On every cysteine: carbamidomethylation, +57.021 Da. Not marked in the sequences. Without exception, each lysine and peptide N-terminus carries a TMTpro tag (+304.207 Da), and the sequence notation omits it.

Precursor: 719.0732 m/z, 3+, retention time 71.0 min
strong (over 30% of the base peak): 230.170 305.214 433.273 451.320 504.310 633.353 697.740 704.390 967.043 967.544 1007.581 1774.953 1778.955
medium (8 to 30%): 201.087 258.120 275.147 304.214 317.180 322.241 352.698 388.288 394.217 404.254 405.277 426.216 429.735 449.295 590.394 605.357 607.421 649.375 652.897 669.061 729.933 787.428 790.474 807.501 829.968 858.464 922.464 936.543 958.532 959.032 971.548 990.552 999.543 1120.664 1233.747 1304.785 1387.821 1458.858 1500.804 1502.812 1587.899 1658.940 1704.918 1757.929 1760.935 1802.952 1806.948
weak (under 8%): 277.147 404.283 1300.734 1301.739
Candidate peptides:
1. QAEAM(+15.99)ALLAEAERK, probability 0.99
Mods: oxidation on M5
Formula: C80[13C]14H161N21[15N]4O29S
Mass error: +0.6 ppm
Share of listed intensity explained: 52%
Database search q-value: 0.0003
Organism: Rattus norvegicus
Observed mass: 2154.198 Da
Residues the ladder does not order: A11-E12
Fragment assignments: y2^2+ at 304.214, whole tag at 305.214, y4^2+ at 404.254, a1 at 405.277, b1 at 433.273, y1 at 451.320, b2 at 504.310, y2-NH3 at 590.394, a3 at 605.357, y2 at 607.421, b3 at 633.353, y9^2+ at 652.897, prec-CH4SO^3+ at 697.740, b4 at 704.390, b5-CH4SO at 787.428, y4-NH3 at 790.474, y4 at 807.501, b6-CH4SO at 858.464, b6 at 922.464, y5 at 936.543, b7-CH4SO at 971.548, y6-NH3 at 990.552, y6 at 1007.581, y7 at 1120.664, y8 at 1233.747, y9 at 1304.785, y10-CH4SO at 1387.821, y11-CH4SO at 1458.858, y12-CH4SO at 1587.899, y13-CH4SO at 1658.940

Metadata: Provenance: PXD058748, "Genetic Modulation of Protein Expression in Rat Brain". The sample originates from Rattus norvegicus. Sample conditions: material: whole brain. The proteins were cleaved with trypsin. The measurements used Orbitrap Fusion as the mass spectrometer and HCD for fragmentation.